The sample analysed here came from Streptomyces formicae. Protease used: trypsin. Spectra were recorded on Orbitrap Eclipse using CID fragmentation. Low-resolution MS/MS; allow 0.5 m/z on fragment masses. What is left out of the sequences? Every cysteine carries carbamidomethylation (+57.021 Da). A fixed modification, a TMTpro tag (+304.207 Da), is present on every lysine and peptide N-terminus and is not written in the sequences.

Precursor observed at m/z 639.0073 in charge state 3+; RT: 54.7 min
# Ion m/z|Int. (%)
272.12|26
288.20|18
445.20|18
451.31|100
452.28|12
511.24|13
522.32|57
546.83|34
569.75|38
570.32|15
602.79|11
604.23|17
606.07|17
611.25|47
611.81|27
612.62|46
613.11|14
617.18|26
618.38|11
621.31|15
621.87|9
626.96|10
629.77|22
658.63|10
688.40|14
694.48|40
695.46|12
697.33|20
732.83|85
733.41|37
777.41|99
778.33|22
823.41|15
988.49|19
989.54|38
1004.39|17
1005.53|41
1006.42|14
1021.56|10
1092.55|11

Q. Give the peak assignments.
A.
451.31	y1
452.28	y1 isotope
511.24	b7++
522.32	y2
546.83	b8++
569.75	y8++
611.25	b9++
688.40	b11-H2O++
694.48	y4
695.46	y4 isotope
697.33	b11++
732.83	b12++
777.41	b5
778.33	b5 isotope
823.41	y5
1021.56	b7
1092.55	b8

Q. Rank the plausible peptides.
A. {"TANGEPFAEGDAK": "99%"}